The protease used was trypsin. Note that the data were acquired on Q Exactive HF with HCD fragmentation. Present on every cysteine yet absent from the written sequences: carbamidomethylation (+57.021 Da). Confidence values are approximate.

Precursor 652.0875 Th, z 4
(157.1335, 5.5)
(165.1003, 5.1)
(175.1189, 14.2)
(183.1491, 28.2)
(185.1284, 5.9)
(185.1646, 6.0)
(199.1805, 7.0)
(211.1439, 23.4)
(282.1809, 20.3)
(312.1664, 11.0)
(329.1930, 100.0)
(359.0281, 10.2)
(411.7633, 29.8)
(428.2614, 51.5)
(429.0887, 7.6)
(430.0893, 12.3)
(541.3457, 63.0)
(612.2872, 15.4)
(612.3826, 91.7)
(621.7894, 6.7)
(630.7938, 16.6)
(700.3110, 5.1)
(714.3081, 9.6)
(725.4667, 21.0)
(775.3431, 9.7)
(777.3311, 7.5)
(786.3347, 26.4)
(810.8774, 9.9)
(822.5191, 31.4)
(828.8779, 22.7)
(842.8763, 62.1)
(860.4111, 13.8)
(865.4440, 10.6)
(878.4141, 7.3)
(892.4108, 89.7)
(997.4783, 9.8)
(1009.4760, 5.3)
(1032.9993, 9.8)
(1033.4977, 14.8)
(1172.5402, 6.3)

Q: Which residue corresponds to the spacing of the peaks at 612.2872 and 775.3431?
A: That is a gap of 163.0559, so it matches tyrosine (Y) (residue mass 163.0633).

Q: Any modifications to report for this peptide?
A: Yes, record oxidation on M3 and oxidation on M10.

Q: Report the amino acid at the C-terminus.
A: R = arginine.

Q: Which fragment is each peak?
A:
ion	m/z
y1	175.1189
y3	329.1930
y3++	165.1003
y4	428.2614
y5	541.3457
y6	612.3826
y7	725.4667
y8	822.5191
y8++	411.7633
b5	612.2872
b6	775.3431
b12++	714.3081
b14++	786.3347
b15++	842.8763
b16++	892.4108
b18++	997.4783
b19++	1032.9993
y3-NH3	312.1664
b14-H2O++	777.3311
int LA-CO	157.1335
int PL-CO	183.1491
int LA	185.1284
int PL	211.1439
int PLA	282.1809
b19++ iso1	1033.4977

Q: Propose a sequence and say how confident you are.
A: LDM[Oxidation]HVYGPDM[Oxidation]HVSGIVPLALVPGR
Match confidence: almost certain
Other candidates: none

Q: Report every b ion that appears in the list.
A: b5, b6, b12, b14, b15, b16, b18 and b19.

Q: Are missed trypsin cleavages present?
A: No.

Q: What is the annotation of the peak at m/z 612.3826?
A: That peak, m/z 612.3826, is y6: the last 6 residues (ALVPGR), charge 1+.